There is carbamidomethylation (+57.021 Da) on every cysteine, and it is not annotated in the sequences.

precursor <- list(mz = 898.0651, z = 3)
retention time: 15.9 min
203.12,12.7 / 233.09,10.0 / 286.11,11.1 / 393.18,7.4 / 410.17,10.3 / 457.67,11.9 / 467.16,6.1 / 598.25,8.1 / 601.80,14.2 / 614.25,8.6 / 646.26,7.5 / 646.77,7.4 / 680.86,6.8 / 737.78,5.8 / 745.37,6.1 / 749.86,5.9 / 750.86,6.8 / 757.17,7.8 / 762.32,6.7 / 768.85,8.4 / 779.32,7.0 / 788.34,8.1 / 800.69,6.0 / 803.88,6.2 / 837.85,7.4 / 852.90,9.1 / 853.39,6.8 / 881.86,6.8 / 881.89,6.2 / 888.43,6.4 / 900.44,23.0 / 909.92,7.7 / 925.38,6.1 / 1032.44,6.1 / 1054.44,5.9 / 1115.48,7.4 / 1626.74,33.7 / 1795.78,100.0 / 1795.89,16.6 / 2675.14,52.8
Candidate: FFDENNQGHMAENSVEVFEHSPK (prob. 60%) or anything else (prob. 40%)
Peak labels: 410.17 = b3; 646.26 = b11++; 925.38 = b16++

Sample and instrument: The sample originates from Saccharomyces cerevisiae. Vacuoles were isolated from wild-type and vps35 deletion Saccharomyces cerevisiae grown to stationary phase and analysed by label-free proteomics. The aim was to identify retromer cargoes that accumulate in vacuoles when the retromer subunit Vps35 is missing. Recorded for this sample: strain: BY4741; material: isolated vacuoles; genotype: vps35 deletion; time: stationary phase. Peptides were generated by digestion with trypsin. Which instrument? timsTOF Pro.